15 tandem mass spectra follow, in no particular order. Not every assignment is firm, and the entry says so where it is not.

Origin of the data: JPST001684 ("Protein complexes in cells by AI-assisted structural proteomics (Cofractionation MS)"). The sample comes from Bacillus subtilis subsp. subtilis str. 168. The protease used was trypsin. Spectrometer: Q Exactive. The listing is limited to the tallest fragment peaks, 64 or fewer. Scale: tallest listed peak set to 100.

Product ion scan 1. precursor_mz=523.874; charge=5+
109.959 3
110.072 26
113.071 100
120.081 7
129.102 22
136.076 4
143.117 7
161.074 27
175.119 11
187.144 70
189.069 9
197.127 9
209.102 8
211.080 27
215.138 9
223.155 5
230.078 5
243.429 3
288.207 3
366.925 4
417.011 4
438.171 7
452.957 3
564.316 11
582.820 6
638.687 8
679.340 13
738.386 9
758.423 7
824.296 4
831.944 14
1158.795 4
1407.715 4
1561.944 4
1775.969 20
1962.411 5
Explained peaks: 110.072 is immonium H | 120.081 is immonium F | 161.074 is a2+ | 175.119 is y1+ | 189.069 is b2+ | 288.207 is y2+ | 438.171 is int(NDAH) | 564.316 is y4+ | 679.340 is y5+ | 738.386 is y18+++ | 758.423 is y12++ | 831.944 is y13++ | 1775.969 is y14+
Peptide candidates:
1. GMTLNDAHIFVRPDQIKDEFIR - 90%
Mods: none
Monoisotopic mass: 2614.3326 Da
Backbone bonds with an ion: 9 of 21
Protein's organism: Bacillus subtilis
Observed mass: 2614.334 Da

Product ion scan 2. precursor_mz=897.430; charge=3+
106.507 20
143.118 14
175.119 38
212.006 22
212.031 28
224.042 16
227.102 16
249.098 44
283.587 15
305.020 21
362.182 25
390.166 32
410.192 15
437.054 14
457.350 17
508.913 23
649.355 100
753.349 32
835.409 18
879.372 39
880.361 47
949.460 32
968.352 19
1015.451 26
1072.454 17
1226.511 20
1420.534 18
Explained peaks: 249.098 is b2+ | 362.182 is b3+ | 390.166 is int(PEY) | 649.355 is y5+ | 753.349 is b6+ | 949.460 is y8+ | 1226.511 is b11-NH3+
Peptide candidates:
1. (-17.03)-QHLYEVNM(+15.99)GATAVGTGLNADPEYIK - 90%
Mods: cyclisation to pyroglutamate on the N-terminus and oxidation on M8
Monoisotopic mass: 2689.2694 Da
Backbone bonds with an ion: 5 of 24
Protein's organism: Bacillus subtilis
Observed mass: 2689.268 Da

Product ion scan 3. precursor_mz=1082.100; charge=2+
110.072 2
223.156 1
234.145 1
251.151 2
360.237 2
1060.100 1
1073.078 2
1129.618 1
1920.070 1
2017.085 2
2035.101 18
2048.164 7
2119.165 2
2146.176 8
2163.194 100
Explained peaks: 360.237 is y3+ | 1073.078 is precursor-H2O++ | 2017.085 is b19+ | 2048.164 is y19+ | 2163.194 is precursor+
Peptide candidates:
1. DLGALTVGVVTRPFTFEGRK - 60%
Observed mass: 2162.185 Da

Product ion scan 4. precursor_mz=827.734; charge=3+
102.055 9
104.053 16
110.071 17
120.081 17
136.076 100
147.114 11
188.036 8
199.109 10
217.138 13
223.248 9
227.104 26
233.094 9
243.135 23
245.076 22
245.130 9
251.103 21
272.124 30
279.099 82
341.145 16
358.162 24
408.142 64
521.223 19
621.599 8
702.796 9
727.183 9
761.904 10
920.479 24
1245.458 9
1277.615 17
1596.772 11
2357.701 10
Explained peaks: 102.055 is immonium E | 104.053 is immonium M | 110.071 is immonium H | 120.081 is immonium F | 136.076 is immonium Y | 147.114 is y1+ | 199.109 is int(PE-CO) | 217.138 is int(LM-CO) | 227.104 is int(PE) | 243.135 is int(EL) | 245.076 is int(DE) | 245.130 is int(LM) | 251.103 is a2+ | 279.099 is b2+ | 341.145 is int(PEN) | 358.162 is int(DEL) | 408.142 is b3+ | 521.223 is b4+ | 920.479 is y8+ | 1277.615 is y11+
Peptide candidates:
1. YDELMLPENVDELTFSSTHLK - 90%
Mods: none
Monoisotopic mass: 2480.1781 Da
Backbone bonds with an ion: 6 of 20
Protein's organism: Bacillus subtilis
Observed mass: 2480.180 Da

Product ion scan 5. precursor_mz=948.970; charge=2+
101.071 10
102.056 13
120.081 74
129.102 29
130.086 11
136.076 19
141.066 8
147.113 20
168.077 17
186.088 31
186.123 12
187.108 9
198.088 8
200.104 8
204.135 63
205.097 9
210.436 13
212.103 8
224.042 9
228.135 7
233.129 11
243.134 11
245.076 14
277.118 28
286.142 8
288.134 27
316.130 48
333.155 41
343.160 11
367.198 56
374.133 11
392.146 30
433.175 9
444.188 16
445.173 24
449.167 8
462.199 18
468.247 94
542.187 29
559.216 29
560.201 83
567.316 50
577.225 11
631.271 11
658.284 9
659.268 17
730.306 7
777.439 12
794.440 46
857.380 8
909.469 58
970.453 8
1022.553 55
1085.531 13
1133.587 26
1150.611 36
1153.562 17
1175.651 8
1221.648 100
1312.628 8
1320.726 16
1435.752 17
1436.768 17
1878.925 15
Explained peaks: 101.071 is a1+ | 102.056 is immonium E | 120.081 is immonium F | 129.102 is y1-H2O+ | 130.086 is y1-NH3+ | 136.076 is immonium Y | 147.113 is y1+ | 168.077 is b2-H2O+ | 186.088 is b2+ | 186.123 is y2-H2O+ | 187.108 is y2-NH3+ | 200.104 is int(AQ) | 204.135 is y2+ | 205.097 is int(GF) | 228.135 is int(GGI) | 245.076 is int(ED) | 277.118 is int(FE) | 286.142 is int(DVA) | 316.130 is b3-NH3+ | 333.155 is b3+ | 343.160 is int(LDGG) | 367.198 is y3+ | 374.133 is int(FED-H2O) | 392.146 is int(FED) | 444.188 is b4-H2O+ | 445.173 is b4-NH3+ | 449.167 is int(GFED) | 462.199 is b4+ | 468.247 is y4+ | 559.216 is b5-H2O+ | 560.201 is b5-NH3+ | 567.316 is y5+ | 577.225 is b5+ | 658.284 is b6-H2O+ | 659.268 is b6-NH3+ | 730.306 is b7-NH3+ | 794.440 is y8+ | 857.380 is b8-H2O+ | 909.469 is y9+ | 1022.553 is y10+ | 1133.587 is y11-NH3+ | 1150.611 is y11+ | 1221.648 is y12+ | 1312.628 is b13-H2O+ | 1320.726 is y13+ | 1435.752 is y14+ | 1436.768 is y14+ isotope
Peptide candidates:
1. QGFEDVAQLDGGIVTYGK - 99%
Mods: none
Monoisotopic mass: 1895.9265 Da
Backbone bonds with an ion: 14 of 17
Protein's organism: Bacillus subtilis
Observed mass: 1895.925 Da

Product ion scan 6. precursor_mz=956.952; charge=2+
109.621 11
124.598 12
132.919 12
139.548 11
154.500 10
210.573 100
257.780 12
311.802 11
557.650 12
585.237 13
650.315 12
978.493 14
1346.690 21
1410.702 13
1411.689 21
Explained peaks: 650.315 is y6+ | 978.493 is y10+ | 1346.690 is y14-CH4SO+ | 1410.702 is y14+
Peptide candidates:
1. SAGGETPSTFTGAVVAM(+15.99)ADK - 60%
Observed mass: 1911.889 Da

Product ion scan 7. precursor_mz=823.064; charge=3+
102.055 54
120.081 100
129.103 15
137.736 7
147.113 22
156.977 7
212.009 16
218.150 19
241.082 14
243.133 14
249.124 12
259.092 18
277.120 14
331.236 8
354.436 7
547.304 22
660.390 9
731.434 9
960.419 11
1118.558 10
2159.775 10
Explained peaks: 102.055 is immonium E | 120.081 is immonium F | 129.103 is y1-H2O+ | 147.113 is y1+ | 218.150 is y2+ | 241.082 is int(EE-H2O) | 243.133 is int(LE) | 249.124 is int(EF-CO) | 259.092 is int(EE) | 277.120 is int(EF) | 331.236 is y3+ | 547.304 is y5+ | 660.390 is y6+ | 731.434 is y7+ | 960.419 is b8+ | 1118.558 is y10+
Peptide candidates:
1. M(+15.99)LELDNVELEFEEEALSEIAK - 90%
Mods: oxidation on M1
Monoisotopic mass: 2466.1724 Da
Backbone bonds with an ion: 8 of 20
Protein's organism: Bacillus subtilis
Observed mass: 2466.170 Da

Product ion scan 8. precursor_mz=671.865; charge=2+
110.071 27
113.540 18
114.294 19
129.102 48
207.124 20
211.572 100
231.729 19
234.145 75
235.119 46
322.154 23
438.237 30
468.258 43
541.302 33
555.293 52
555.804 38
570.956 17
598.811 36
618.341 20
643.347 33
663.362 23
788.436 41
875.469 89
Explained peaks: 110.071 is immonium H | 129.102 is y1-H2O+ | 207.124 is int(PH-CO) | 234.145 is y2+ | 235.119 is int(PH) | 438.237 is b8++ | 468.258 is y4+ | 555.293 is y5+ | 598.811 is b11++ | 618.341 is b5+ | 663.362 is precursor-NH3++ | 788.436 is b7+ | 875.469 is b8+
Peptide candidates:
1. RLGYQAVSPHSK - 90%
Mods: none
Monoisotopic mass: 1341.7153 Da
Backbone bonds with an ion: 5 of 11
Protein's organism: Bacillus subtilis
Observed mass: 1341.715 Da

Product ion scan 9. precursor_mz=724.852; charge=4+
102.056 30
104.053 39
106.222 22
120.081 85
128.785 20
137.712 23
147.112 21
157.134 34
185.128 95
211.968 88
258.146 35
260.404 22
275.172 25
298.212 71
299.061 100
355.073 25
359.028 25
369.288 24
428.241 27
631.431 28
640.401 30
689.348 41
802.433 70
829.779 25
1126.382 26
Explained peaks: 102.056 is immonium E | 104.053 is immonium M | 120.081 is immonium F | 147.112 is y1+ | 157.134 is a2+ | 185.128 is b2+ | 258.146 is y2-NH3+ | 275.172 is y2+ | 298.212 is b3+ | 640.401 is b7+ | 689.348 is y6+ | 802.433 is y7+
Peptide candidates:
1. LALVSGVFAESGQNASSTDEMLEDAVQK - 90%
Mods: none
Monoisotopic mass: 2895.3808 Da
Backbone bonds with an ion: 7 of 27
Protein's organism: Bacillus subtilis
Observed mass: 2895.379 Da

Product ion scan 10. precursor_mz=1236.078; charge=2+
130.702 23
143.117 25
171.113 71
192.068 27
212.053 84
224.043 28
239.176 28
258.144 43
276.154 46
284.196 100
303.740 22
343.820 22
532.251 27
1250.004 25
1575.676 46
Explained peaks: 143.117 is a2+ | 171.113 is b2+ | 258.144 is y2-H2O+ | 276.154 is y2+ | 284.196 is b3+ | 1575.676 is y12+
Peptide candidates:
1. GIILSGGPNSVYDENSFRC[+71.0371]DEK - 60%
Observed mass: 2470.141 Da

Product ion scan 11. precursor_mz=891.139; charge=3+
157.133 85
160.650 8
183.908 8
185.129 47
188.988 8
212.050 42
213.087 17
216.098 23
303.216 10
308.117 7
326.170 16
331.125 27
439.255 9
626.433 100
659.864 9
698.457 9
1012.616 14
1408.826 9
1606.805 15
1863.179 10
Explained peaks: 157.133 is a2+ | 185.129 is b2+ | 213.087 is int(DP) | 216.098 is int(TN) | 303.216 is y2+ | 326.170 is int(PDI) | 331.125 is int(TND) | 439.255 is int(PDIL) | 626.433 is y5+ | 1012.616 is y9+
Peptide candidates:
1. ALTNDPDILLMDEAFSALDPLIRK - 60%
Observed mass: 2670.395 Da

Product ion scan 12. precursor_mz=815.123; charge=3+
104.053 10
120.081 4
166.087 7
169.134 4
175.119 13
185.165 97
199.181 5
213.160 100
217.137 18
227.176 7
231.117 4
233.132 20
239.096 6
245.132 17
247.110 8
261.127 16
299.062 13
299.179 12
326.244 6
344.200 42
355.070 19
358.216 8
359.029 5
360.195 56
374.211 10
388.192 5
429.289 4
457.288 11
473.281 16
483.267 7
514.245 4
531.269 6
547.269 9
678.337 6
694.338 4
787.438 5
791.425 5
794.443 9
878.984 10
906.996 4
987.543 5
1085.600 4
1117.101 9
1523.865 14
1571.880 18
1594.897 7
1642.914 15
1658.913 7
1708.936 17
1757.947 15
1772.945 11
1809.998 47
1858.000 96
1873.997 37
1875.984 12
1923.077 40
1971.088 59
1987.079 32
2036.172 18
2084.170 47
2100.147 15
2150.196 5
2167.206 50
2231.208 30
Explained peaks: 104.053 is immonium M | 120.081 is immonium F | 175.119 is y1+ | 185.165 is a2+ | 199.181 is int(LL-CO) | 213.160 is b2+ | 227.176 is int(LL) | 233.132 is int(M(+15.99)L-CO) | 247.110 is int(VM(+15.99)) | 261.127 is int(M(+15.99)L) | 326.244 is int(VLL) | 358.216 is int(LFP) | 360.195 is b3+ | 374.211 is int(M(+15.99)LL) | 473.281 is b4+ | 514.245 is y4-NH3+ | 531.269 is y4+ | 678.337 is y5+ | 791.425 is y6+ | 878.984 is y15++ | 1571.880 is y13+ | 1642.914 is y14+ | 1858.000 is y16+ | 1971.088 is y17+ | 2084.170 is y18+ | 2167.206 is y19-CH4SO+ | 2231.208 is y19+
Peptide candidates:
1. LVM(+15.99)LLTNAPSIRDVLLFPQMR - 98%
Mods: oxidation on M3
Monoisotopic mass: 2442.3491 Da
Backbone bonds with an ion: 11 of 20
Protein's organism: Bacillus subtilis
Observed mass: 2442.347 Da

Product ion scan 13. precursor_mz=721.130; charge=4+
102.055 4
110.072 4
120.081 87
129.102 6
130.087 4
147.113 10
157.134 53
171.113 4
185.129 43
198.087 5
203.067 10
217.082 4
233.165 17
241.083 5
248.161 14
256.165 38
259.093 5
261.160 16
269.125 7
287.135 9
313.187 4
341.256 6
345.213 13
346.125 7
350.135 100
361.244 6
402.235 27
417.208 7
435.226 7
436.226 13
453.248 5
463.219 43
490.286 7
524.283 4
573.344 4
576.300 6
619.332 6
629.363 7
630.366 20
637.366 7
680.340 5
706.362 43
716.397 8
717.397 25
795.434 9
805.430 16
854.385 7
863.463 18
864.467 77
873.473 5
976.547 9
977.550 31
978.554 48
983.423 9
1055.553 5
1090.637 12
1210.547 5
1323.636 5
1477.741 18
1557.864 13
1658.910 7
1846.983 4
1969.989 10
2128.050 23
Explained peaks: 102.055 is immonium E | 110.072 is immonium H | 120.081 is immonium F | 129.102 is y1-H2O+ | 130.087 is y1-NH3+ | 147.113 is y1+ | 157.134 is a2+ | 185.129 is b2+ | 248.161 is y2+ | 256.165 is b3+ | 287.135 is int(GGTA) | 346.125 is int(SEE) | 361.244 is y3+ | 490.286 is y4+ | 524.283 is y9++ | 619.332 is y5+ | 637.366 is b8-H2O+ | 706.362 is y6+ | 805.430 is y7+ | 1477.741 is y13+ | 1969.989 is y18+ | 2128.050 is y20+
Peptide candidates:
1. ALAIGGTAVGTGINAHPEFGELVSEEITK - 90%
Mods: none
Monoisotopic mass: 2880.4869 Da
Backbone bonds with an ion: 13 of 28
Protein's organism: Bacillus subtilis
Observed mass: 2880.491 Da

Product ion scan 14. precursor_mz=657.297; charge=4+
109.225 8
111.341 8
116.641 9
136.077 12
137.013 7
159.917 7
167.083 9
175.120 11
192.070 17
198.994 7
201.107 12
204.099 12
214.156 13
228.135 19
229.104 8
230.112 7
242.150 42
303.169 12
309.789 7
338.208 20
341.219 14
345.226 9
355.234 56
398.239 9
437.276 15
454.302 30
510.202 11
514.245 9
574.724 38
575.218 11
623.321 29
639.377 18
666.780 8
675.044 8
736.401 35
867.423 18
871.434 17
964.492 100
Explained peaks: 136.077 is immonium Y | 175.120 is y1+ | 230.112 is int(TQ) | 345.226 is y3+ | 510.202 is b8++ | 514.245 is b4+ | 574.724 is b9++ | 623.321 is y5+ | 666.780 is b11++ | 736.401 is y6+ | 867.423 is y7+ | 964.492 is y8+
Peptide candidates:
1. RYGHNEM(+15.99)DEPSTTQPMLYDAVR - 90%
Mods: oxidation on M7
Monoisotopic mass: 2625.1588 Da
Backbone bonds with an ion: 10 of 21
Protein's organism: Bacillus subtilis
Observed mass: 2625.159 Da

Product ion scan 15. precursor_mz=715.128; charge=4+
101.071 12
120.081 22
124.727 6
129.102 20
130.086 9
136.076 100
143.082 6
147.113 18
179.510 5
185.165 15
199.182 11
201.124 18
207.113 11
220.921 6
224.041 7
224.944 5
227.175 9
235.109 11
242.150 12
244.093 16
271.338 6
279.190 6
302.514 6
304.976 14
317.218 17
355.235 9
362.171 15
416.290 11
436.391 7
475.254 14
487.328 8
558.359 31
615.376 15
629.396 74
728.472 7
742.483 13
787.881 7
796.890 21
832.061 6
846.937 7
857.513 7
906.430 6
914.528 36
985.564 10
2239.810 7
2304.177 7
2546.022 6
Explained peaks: 101.071 is immonium Q | 129.102 is y1-H2O+ | 130.086 is y1-NH3+ | 136.076 is immonium Y | 143.082 is int(AA) | 147.113 is y1+ | 199.182 is a2+ | 201.124 is int(IS) | 207.113 is int(YA-CO) | 227.175 is b2+ | 235.109 is int(YA) | 242.150 is int(LQ) | 244.093 is int(AGD) | 317.218 is y3+ | 355.235 is b3+ | 416.290 is y4+ | 487.328 is y5+ | 558.359 is y6+ | 629.396 is y7+ | 742.483 is y8+ | 796.890 is b14-H2O++ | 857.513 is y9+ | 914.528 is y10+ | 985.564 is y11+
Peptide candidates:
1. ILQMHANSREEISTVYAGDIAAAVGLK - 90%
Mods: none
Monoisotopic mass: 2856.4804 Da
Backbone bonds with an ion: 12 of 26
Protein's organism: Bacillus subtilis
Observed mass: 2856.483 Da